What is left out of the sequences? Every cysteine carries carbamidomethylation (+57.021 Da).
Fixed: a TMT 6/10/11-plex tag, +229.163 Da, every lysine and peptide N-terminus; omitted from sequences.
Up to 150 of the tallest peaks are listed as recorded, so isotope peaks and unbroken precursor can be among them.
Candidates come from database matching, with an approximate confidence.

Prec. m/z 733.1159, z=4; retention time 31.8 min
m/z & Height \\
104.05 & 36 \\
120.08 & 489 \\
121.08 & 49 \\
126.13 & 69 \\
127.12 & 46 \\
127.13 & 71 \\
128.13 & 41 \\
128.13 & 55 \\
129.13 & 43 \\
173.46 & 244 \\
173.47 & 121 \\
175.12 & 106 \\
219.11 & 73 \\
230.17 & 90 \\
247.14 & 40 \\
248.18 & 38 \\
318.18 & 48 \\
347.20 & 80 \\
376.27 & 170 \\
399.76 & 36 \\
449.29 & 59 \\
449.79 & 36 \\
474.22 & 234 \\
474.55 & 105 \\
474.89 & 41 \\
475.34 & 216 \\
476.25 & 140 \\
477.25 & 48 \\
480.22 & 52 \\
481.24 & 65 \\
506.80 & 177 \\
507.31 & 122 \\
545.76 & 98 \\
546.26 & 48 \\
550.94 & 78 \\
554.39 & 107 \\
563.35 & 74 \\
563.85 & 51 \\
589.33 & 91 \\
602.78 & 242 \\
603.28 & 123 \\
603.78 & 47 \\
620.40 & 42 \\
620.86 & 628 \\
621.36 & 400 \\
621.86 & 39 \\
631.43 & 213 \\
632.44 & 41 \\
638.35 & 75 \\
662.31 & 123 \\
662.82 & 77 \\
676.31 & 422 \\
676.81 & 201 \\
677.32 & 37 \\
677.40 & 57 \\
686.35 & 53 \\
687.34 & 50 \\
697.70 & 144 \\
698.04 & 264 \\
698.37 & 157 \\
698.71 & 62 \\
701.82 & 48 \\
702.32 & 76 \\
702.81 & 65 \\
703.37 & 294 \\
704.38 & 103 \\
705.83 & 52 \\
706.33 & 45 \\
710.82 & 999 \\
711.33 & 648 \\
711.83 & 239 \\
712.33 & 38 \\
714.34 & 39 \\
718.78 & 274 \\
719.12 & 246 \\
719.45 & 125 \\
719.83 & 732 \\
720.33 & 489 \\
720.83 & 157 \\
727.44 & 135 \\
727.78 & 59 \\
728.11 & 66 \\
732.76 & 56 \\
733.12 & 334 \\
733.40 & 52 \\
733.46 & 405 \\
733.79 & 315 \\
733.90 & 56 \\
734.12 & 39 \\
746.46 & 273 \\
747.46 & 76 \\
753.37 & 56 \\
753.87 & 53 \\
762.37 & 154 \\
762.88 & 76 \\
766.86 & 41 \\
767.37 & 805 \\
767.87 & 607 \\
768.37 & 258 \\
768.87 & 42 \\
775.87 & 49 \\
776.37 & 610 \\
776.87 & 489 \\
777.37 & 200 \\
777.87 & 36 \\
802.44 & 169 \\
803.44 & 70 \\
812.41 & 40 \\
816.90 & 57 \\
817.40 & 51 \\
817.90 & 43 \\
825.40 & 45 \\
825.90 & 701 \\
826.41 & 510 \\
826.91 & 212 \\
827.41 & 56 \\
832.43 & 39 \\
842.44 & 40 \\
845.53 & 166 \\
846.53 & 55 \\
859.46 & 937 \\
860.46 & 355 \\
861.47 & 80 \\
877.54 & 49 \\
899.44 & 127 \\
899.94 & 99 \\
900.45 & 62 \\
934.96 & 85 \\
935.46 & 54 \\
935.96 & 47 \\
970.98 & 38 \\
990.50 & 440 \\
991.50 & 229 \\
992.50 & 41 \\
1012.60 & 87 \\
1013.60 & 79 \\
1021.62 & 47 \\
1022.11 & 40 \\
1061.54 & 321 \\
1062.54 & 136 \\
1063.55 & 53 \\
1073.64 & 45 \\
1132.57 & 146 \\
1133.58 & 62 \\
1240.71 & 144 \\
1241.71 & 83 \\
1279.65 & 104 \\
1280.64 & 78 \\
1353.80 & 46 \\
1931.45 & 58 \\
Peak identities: 175.12 y1 +R, 347.20 y3 +TA, 476.25 y4 +E, 589.33 y5 +L, 703.37 y6 +N, 802.44 y7 +V, 859.46 y8 +G, 990.50 y9 +M, 1061.54 y10 +A, 1132.57 y11 +A, 1279.65 y12 +F, 638.35 b4, 832.43 b6 +GH, 481.24 b7(2+) +E, 545.76 b8(2+) +E, 602.78 b9(2+) +N, 676.31 b10(2+) +F, 719.83 b11(2+) +S, 480.22 b11(3+), 776.37 b12(2+) +I, 825.90 b13(2+) +V, 550.94 b13(3+), 899.44 b14(2+) +F, 934.96 b15(2+) +A, 686.35 y6-NH3, 842.44 y8-NH3, 710.82 b11-H2O(2+), 767.37 b12-H2O(2+), 816.90 b13-H2O(2+), 733.12 p(4+), 219.11 int FA, 247.14 int VF, 318.18 int VFA, 104.05 immonium M, 120.08 immonium F, 230.17 whole tag, 126.13 reporter, 127.12 reporter, 127.13 reporter, 128.13 reporter, 128.13 reporter, 129.13 reporter, 121.08 immonium F iso1, 477.25 y4 iso1, 546.26 b8(2+) iso1, 603.28 b9(2+) iso1, 603.78 b9(2+) iso2, 676.81 b10(2+) iso1, 677.32 b10(2+) iso2, 704.38 y6 iso1, 711.33 b11-H2O(2+) iso1, 711.83 b11-H2O(2+) iso2, 712.33 b11-H2O(2+) iso3, 720.33 b11(2+) iso1, 720.83 b11(2+) iso2, 767.87 b12-H2O(2+) iso1, 768.37 b12-H2O(2+) iso2, 768.87 b12-H2O(2+) iso3, 776.87 b12(2+) iso1, 777.37 b12(2+) iso2, 777.87 b12(2+) iso3, 803.44 y7 iso1, 817.40 b13-H2O(2+) iso1, 817.90 b13-H2O(2+) iso2, 826.41 b13(2+) iso1, 826.91 b13(2+) iso2, 827.41 b13(2+) iso3, 860.46 y8 iso1, 861.47 y8 iso2, 899.94 b14(2+) iso1, 900.45 b14(2+) iso2, 935.46 b15(2+) iso1, 935.96 b15(2+) iso2, 991.50 y9 iso1, 992.50 y9 iso2, 1062.54 y10 iso1, 1063.55 y10 iso2, 1133.58 y11 iso1
Peptide: GVHDGHEENFSIVFAAMGVNLETAR - 99%
Mods: only the fixed ones
Formula: C125[13C]4H198N35[15N]O40S
Calculated mass: 2928.4391 Da
Intensity explained: 66%
Backbone bonds with an ion: 19 of 24
From protein: Vacuolar proton pump subunit B (CTHT_0005300, G0RY39)
Position in protein: 193-217
Order not fixed by the main ion series: G1-D4, G5-H6, T23-A24

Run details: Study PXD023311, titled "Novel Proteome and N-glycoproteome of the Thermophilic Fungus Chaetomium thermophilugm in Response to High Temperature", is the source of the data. The specimen is from Thermochaetoides thermophila. Conditions of this sample: strain: CGMCC 3.17990; material: mycelium; medium: CCM medium; time: 3 days growth; temperature: 30, 50 and 55 °C mixed in one TMT set; fraction: 3. The sample was digested using trypsin. Instrument: Q Exactive Plus; fragmentation: HCD.